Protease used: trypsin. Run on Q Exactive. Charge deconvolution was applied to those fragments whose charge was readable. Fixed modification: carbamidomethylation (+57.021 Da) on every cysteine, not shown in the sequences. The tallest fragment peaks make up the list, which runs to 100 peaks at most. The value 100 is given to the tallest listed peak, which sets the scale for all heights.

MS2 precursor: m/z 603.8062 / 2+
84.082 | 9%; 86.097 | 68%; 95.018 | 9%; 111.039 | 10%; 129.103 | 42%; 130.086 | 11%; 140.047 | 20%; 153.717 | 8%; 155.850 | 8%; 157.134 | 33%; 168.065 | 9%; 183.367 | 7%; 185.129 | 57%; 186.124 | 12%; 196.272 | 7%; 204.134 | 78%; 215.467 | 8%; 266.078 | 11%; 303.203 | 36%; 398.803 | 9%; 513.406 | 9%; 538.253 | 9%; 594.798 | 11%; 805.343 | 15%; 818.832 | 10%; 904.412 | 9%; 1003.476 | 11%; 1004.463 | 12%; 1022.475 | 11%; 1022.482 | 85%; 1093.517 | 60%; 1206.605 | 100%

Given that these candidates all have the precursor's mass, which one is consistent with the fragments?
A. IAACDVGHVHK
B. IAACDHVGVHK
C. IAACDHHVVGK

Choice C (IAACDHHVVGK). b and y ions matched in the spectrum: 3 for A, 3 for B and 8 for C.

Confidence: 0.99
Annotation:
ion	m/z
y2	204.134
y3	303.203
y9	1022.482
y10	1093.517
b2	185.129
b7	805.343
b8	904.412
b9	1003.476
y1-H2O	129.103
y1-NH3	130.086
y2-H2O	186.124
y9-H2O	1004.463
y10-H2O++	538.253
a2	157.134
precursor-H2O++	594.798
precursor	1206.605
K-NH3 immonium	84.082
L/I immonium	86.097